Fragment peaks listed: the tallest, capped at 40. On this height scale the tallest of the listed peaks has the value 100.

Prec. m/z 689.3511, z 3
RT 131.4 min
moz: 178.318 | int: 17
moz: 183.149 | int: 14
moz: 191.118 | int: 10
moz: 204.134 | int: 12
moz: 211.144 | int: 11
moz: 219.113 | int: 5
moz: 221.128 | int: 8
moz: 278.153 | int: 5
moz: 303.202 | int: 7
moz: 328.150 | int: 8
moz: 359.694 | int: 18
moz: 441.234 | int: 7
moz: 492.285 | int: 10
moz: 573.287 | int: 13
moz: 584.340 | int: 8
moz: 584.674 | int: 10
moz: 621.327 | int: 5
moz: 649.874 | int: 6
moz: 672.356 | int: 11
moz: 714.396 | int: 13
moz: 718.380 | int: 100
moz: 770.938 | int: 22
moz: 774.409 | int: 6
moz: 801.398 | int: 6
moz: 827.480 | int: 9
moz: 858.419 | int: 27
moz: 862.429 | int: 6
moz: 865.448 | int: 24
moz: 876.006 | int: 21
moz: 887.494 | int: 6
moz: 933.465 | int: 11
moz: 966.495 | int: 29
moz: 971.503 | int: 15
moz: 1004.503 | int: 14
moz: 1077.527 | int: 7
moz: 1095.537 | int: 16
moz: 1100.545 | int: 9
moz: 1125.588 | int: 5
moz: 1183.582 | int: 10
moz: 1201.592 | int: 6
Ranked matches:
* SKEDIVEGLETFPETLMK (prob. 99%)
Mods: none
Calculated mass: 2065.0289 Da
Error: +1.2 ppm
Explained intensity: 59%
Backbone bonds with an ion: 11 of 17
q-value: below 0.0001
Neutral mass: 2065.031 Da
Peak labels: 278.15 y2+ | 328.15 b3-NH3+ | 359.69 y6++ | 441.23 int. PETL | 492.29 y4+ | 573.29 b5+ | 621.33 y5+ | 672.36 b6+ | 718.38 y6+ | 801.40 b7+ | 858.42 b8+ | 865.45 y7+ | 966.50 y8+ | 971.50 b9+ | 1077.53 y9-H2O+ | 1095.54 y9+ | 1100.55 b10+ | 1183.58 b11-H2O+ | 1201.59 b11+
Likely interfering peptide: AFADKLTDAAPLIEAQEADRLVLVGK/4 at m/z 689.38, with 204.13 y2+ | 219.11 b2+ | 303.20 y3+ | 862.43 b8+ | 933.47 b9+ | 1004.50 b10+

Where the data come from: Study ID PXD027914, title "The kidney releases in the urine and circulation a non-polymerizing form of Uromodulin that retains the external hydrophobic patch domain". The sample was digested using trypsin. Fragmentation technique: HCD.